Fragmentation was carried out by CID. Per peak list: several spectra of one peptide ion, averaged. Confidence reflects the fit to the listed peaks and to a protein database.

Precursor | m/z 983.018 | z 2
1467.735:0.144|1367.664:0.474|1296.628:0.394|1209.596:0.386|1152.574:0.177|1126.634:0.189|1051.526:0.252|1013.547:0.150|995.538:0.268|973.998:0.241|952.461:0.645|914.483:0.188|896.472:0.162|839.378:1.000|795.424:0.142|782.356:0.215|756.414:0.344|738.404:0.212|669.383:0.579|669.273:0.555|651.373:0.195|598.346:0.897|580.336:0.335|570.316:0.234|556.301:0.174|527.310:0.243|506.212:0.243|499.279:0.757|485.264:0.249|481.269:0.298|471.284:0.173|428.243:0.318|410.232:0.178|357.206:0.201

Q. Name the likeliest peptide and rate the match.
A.
#1 LTAAAAVASGTVLGLYEDSR - 99%

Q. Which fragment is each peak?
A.
m/z 357.206: b4
m/z 410.232: b5-18
m/z 428.243: b5
m/z 471.284: a6
m/z 481.269: b6-18
m/z 499.279: b6
m/z 506.212: y4
m/z 580.336: b7-18
m/z 598.346: b7
m/z 651.373: b8-18
m/z 669.273: y5
m/z 669.383: b8
m/z 738.404: b9-18
m/z 756.414: b9
m/z 782.356: y6
m/z 795.424: b10-18
m/z 839.378: y7
m/z 896.472: b11-18
m/z 914.483: b11
m/z 952.461: y8
m/z 973.998: precursor-18^2+
m/z 995.538: b12-18
m/z 1013.547: b12
m/z 1051.526: y9
m/z 1126.634: b13
m/z 1152.574: y10
m/z 1209.596: y11
m/z 1296.628: y12
m/z 1367.664: y13

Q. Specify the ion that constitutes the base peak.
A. The signal at m/z 839.378 is annotated y7: the last 7 residues (GLYEDSR), charge 1+.

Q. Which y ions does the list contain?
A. y4, y5, y6, y7, y8, y9, y10, y11, y12 and y13.

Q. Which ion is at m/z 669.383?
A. That's b8 at m/z 669.383, in other words the first 8 residues (LTAAAAVA), charge 1+.

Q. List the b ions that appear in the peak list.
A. b4, b5, b6, b7, b8, b9, b11, b12 and b13.